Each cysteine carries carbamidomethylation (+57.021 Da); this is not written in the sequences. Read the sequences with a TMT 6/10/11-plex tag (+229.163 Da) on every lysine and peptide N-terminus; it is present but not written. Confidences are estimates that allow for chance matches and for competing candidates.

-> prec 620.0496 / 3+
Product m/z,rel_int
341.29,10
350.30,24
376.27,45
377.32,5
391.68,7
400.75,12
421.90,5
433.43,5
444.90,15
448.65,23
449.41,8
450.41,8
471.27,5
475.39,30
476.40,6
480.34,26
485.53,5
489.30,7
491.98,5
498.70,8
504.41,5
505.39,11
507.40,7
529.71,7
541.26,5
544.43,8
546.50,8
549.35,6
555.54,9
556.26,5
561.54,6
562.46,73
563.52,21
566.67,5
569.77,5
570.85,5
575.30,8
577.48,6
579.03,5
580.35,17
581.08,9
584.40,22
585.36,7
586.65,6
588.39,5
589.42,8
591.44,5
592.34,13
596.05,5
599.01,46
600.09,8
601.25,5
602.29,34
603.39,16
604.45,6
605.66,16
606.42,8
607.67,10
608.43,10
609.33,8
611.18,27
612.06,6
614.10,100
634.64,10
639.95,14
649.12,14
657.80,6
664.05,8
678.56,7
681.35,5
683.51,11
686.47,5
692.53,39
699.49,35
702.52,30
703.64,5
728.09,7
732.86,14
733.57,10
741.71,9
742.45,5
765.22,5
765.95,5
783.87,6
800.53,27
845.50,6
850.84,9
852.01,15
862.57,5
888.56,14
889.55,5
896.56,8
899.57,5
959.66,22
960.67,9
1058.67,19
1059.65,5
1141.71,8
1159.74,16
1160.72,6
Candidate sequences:
1. VFLIWAVTHSVK (near certain)
Modifications: only the fixed ones; Calculated mass: 1857.1282 Da; Precursor error: -0.7 ppm; Cleavages seen: 9 of 11; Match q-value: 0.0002; Species: Homo sapiens; Order not shown by the fragments: V1-L3
Ions assigned:
350.30,y4++
376.27,y1
377.32,y1 M+1
400.75,y5++
450.41,y6++
475.39,y2
480.34,b6++
544.43,y3-H2O
561.54,a3
562.46,y3
563.52,y3 M+1
579.03,y8++
580.35,b8++
589.42,b3
614.10,precursor-H2O+++
639.95,b9-H2O++
649.12,b9++
699.49,y4
702.52,b4
703.64,b4 M+1
800.53,y5
888.56,b5
889.55,b5 M+1
899.57,y6
959.66,b6
960.67,b6 M+1
1058.67,b7
1059.65,b7 M+1
1141.71,b8-H2O
1159.74,b8
1160.72,b8 M+1

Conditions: Sample source (organism): Homo sapiens. Protease used: trypsin. Instrument: Orbitrap Fusion Lumos; fragmentation: CID. MS2 resolution: low (0.5 m/z tolerance).